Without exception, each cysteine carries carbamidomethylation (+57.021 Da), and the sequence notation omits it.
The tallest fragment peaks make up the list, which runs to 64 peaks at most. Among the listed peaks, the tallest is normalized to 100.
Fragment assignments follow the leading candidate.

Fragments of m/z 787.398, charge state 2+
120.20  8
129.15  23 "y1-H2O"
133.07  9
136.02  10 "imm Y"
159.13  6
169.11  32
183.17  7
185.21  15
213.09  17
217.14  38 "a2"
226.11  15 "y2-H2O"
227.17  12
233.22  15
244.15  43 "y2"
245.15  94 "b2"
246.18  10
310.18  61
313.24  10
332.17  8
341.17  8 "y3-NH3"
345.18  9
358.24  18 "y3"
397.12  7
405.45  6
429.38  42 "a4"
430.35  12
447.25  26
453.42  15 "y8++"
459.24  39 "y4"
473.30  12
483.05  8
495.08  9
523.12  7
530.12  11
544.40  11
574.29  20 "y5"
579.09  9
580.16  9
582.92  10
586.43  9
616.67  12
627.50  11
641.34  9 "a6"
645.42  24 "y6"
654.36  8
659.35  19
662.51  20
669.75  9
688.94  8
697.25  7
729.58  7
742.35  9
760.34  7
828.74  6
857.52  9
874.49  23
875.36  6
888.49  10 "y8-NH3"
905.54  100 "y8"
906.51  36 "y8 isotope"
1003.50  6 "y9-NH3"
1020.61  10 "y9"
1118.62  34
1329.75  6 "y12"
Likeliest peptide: FPVLPDPYADTNPK
Probability correct: 0.99
PTMs: none
Formula: C74H108N16O22
Calculated mass: 1572.7824 Da
Matched intensity: 50%
Source protein: Carboxypeptidase (FOXG_07474, A0A0J9V0N1)
Residues: 307-320
Taxon: Fusarium oxysporum
Precursor neutral mass: 1572.781 Da
Order not fixed by the main ion series: F1-P2, V3-P5, P7-Y8, P13-K14

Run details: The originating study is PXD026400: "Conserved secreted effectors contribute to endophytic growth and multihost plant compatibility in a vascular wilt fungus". The sample was obtained from Fusarium oxysporum f. sp. lycopersici 4287. Conditions of this sample: strain: 4287; extract: secreted proteins, 3 kDa cutoff concentrate, in-gel trypsin digest. Proteolytic enzyme: trypsin. These spectra were measured on LTQ Orbitrap Elite. Fragment masses are of low resolution, good to about 0.5 m/z.